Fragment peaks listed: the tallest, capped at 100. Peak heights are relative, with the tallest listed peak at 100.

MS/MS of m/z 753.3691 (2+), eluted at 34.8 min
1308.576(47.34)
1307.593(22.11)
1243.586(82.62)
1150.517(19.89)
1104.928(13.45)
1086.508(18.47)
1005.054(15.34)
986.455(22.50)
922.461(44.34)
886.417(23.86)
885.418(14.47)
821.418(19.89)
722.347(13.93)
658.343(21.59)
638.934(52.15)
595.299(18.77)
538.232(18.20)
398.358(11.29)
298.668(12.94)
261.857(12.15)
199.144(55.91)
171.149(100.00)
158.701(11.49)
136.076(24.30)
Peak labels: imm Y at 136.076 | a2+ at 171.149 | b2+ at 199.144 | y4+ at 538.232 | y6+ at 722.347 | y7-CH4SO+ at 821.418 | y7+ at 885.418 | y8-CH4SO+ at 922.461 | y8+ at 986.455 | y11+ at 1307.593
Call: VVSAYTYALESM[+15.9949]R
Confidence in the match: 0.90
Mods: oxidation on M12
Intensity explained: 48%
Organism: Clostridioides difficile
Neutral mass: 1504.724 Da

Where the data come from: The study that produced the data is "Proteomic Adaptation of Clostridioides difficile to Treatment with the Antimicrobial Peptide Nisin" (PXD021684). The biological material was derived from Clostridioides difficile 630. Sonication lysis, membrane enrichment by ultracentrifugation with high-salt/carbonate washes, cytosolic supernatant; SDS-PAGE, lanes cut into slices, in-gel trypsin digestion; nanoLC C18 80 min gradient; cytosol on LTQ Orbitrap XL top5, membrane on Q Exactive top10. Experimental condition: strain: 630Δerm; genotype: wild type; material: cells; medium: brain heart infusion; treatment: none (control, before nisin); time: 0 min; extract: membrane fraction; method: Q Exactive, top10 DDA. Digested with trypsin. The method of fragmentation was HCD.